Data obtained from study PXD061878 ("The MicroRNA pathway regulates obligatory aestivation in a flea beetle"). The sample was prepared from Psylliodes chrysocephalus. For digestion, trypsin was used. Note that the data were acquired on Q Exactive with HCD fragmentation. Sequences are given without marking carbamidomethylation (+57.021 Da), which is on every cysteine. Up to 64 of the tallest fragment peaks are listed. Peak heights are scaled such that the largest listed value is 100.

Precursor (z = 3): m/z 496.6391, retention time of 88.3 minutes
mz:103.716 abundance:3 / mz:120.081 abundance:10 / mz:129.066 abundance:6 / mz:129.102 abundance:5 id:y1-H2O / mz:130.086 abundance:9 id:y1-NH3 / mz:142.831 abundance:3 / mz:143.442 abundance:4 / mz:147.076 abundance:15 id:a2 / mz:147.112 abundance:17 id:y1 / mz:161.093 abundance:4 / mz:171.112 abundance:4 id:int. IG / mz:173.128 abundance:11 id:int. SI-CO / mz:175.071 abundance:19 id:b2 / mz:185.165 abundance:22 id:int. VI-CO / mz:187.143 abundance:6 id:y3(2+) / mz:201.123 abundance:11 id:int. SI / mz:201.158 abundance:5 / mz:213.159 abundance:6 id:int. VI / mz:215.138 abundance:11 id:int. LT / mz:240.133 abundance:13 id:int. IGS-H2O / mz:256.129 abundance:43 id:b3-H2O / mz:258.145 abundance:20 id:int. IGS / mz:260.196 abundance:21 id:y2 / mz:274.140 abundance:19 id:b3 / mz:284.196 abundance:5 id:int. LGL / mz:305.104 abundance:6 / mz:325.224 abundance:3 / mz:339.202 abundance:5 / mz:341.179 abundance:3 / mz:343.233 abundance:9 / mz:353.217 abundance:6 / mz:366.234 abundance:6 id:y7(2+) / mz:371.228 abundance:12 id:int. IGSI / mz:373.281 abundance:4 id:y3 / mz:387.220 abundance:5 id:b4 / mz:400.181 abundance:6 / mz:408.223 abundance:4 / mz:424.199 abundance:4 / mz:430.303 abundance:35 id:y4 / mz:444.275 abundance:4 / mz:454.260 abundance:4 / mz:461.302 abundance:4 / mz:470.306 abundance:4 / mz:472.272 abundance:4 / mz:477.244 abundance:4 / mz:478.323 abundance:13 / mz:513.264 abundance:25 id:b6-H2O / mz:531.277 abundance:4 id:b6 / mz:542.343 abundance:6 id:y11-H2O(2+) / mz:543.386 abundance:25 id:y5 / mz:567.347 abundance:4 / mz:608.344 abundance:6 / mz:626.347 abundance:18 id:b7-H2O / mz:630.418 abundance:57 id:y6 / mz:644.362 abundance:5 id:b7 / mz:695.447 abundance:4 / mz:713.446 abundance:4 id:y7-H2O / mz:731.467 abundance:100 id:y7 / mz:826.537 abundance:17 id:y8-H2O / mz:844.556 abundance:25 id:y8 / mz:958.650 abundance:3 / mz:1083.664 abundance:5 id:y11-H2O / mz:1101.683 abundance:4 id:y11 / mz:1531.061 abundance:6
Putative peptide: SSVIGSILTSLGLLK
Est. probability: 0.99
Runners-up: none close
Chemical formula: C67H122N16O21; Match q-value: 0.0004; Source protein: RAP domain-containing protein (PSYICH_LOCUS3204, A0A9P0G4P3); Taxon: Psylliodes chrysocephalus; Order not shown by the fragments: G5-S6